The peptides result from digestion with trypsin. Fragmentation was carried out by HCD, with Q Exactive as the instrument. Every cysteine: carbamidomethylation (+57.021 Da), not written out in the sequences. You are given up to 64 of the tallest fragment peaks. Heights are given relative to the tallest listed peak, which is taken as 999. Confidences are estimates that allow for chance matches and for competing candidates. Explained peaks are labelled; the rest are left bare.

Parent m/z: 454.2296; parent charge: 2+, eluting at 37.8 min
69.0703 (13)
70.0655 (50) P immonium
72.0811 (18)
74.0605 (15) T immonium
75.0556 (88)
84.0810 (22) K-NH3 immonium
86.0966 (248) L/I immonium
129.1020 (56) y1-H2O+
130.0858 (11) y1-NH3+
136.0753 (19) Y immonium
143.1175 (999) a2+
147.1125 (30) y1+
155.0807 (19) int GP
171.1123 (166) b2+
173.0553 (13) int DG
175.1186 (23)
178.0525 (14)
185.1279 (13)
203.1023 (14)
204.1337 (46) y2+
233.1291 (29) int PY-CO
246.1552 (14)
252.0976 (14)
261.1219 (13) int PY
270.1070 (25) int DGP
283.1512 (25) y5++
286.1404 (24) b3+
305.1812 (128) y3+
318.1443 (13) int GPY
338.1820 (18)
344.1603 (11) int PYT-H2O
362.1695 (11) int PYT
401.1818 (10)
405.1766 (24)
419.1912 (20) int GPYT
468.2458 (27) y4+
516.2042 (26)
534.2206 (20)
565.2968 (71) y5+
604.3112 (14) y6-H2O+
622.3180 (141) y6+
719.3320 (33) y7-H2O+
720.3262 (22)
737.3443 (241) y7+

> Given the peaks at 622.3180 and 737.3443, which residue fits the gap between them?
Taking the difference yields 115.0263, in agreement with aspartate (D), residue mass 115.0269.

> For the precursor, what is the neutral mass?
In daltons, 906.445, from (m/z − 1.00728) × 2.

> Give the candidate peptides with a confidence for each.
GIDGPYTGK
Conf.: 0.99
Also possible: none in contention